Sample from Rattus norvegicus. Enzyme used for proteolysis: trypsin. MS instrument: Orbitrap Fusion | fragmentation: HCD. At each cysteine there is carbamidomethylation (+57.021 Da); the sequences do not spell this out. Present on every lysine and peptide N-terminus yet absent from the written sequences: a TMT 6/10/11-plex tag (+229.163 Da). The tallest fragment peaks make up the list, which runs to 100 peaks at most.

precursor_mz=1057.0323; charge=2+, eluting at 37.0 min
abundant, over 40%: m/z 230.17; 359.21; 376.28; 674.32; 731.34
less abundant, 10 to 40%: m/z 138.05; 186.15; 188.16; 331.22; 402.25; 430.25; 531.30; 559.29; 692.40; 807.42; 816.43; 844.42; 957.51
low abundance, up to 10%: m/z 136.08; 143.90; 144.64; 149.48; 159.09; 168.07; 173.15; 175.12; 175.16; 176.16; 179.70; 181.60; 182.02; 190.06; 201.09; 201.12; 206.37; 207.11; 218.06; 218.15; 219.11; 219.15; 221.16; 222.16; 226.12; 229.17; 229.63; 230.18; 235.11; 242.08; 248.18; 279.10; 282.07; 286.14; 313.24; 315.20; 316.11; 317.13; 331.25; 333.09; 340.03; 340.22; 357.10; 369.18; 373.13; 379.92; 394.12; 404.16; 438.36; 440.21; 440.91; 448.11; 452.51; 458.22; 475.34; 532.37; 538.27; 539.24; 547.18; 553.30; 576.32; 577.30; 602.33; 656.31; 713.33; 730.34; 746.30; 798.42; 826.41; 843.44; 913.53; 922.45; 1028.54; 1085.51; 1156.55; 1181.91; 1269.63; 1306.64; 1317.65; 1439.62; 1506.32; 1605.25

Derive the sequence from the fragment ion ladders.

Charge 2+ and m/z 1057.0323 put the neutral mass of the precursor at 2112.050 Da.

The y series is read from the C-terminus and starts from water plus a proton (19.018):
y1 376.28: +357.26 = K(+229.16)
y2 475.34: +99.06 = V
y3 532.37: +57.03 = G
y4 692.40: +160.03 = C(+57.02)
y5 807.42: +115.02 = D
y6 922.45: +115.03 = D
y7 1085.51: +163.06 = Y
y8 1156.55: +71.04 = A
y9 1269.63: +113.08 = L/I
Mass difference, last y ion to MH+: 843.43 = unidentified residues

With a proton (1.007) as the starting point, the b ladder from the N-terminus reads:
b1 359.21: +358.20 = E with the terminal +229.16
b2 430.25: +71.04 = A
b3 559.29: +129.04 = E
b4 674.32: +115.03 = D
b5 731.34: +57.02 = G
b6 844.42: +113.08 = L/I
b7 957.51: +113.09 = L/I
b8 1028.54: +71.03 = A
b10 1306.64: +278.10 = tentatively D + Y, or F + M, order unknown

Match: EAEDGIIAYDDCGVK, calculated mass 2112.045 Da. Caveat: nothing in these steps tells L from I.

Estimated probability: 0.99
Assignments:
mz,ion
376.28,y1
475.34,y2
532.37,y3
692.40,y4
807.42,y5
922.45,y6
1085.51,y7
1156.55,y8
1269.63,y9
359.21,b1
430.25,b2
559.29,b3
674.32,b4
731.34,b5
844.42,b6
957.51,b7
1028.54,b8
1306.64,b10
656.31,b4-H2O
713.33,b5-H2O
826.41,b6-H2O
331.22,a1
402.25,a2
531.30,a3
816.43,a6
190.06,internal-CG-CO
201.09,internal-AE
207.11,internal-AY-CO
218.06,internal-CG
235.11,internal-AY
279.10,internal-YD
286.14,internal-DGI
316.11,internal-AED
317.13,internal-CGV
333.09,internal-DCG
373.13,internal-AEDG
394.12,internal-YDD
448.11,internal-DDCG
136.08,immonium Y
230.17,cleaved tag